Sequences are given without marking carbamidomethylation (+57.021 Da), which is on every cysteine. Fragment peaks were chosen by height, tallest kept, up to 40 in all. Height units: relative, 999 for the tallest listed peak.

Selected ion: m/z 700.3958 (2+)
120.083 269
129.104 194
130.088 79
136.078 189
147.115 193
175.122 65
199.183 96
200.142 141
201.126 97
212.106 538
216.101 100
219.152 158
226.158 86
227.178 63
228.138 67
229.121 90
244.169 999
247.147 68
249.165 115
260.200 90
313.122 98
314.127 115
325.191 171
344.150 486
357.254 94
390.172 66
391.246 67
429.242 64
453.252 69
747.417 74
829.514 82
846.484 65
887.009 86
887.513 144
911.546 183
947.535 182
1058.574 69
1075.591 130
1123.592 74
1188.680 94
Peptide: PNIQTVEQVMLK, 99%
Modified residues: none; Elemental formula: C61H106N16O19S; Monoisotopic mass: 1398.7541 Da; Bonds covered: 8 of 11
Fragment assignments: 129.104 y1-H2O; 130.088 y1-NH3; 147.115 y1; 212.106 b2; 260.200 y2; 325.191 b3; 391.246 y3; 453.252 b4; 747.417 y6; 846.484 y7; 947.535 y8; 1058.574 y9-NH3; 1075.591 y9; 1188.680 y10

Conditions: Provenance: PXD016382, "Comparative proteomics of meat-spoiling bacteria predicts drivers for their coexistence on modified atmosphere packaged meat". Recorded for this sample: material: bacterial cells; medium: meat simulation medium; time: exponential growth phase. Digestion of the proteins employed trypsin. Acquisition details: instrument Q Exactive HF-X, fragmentation HCD.